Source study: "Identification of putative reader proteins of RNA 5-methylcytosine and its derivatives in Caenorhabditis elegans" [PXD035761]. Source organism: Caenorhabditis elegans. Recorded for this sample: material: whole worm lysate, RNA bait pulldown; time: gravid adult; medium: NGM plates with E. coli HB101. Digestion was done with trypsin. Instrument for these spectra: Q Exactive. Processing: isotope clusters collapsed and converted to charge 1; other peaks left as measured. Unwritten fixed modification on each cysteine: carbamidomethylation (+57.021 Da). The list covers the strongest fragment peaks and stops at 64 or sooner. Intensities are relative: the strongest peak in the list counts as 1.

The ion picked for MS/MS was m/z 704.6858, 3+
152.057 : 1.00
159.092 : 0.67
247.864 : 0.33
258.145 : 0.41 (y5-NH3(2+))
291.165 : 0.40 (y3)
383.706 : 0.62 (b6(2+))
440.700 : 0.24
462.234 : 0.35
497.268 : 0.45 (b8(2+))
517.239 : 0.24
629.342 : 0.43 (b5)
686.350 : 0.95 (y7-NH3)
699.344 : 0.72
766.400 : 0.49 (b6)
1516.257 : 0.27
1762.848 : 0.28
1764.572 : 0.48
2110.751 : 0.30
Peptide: MREIVHVQAGQCGNQIGSK (low)
Observed mass: 2111.036 Da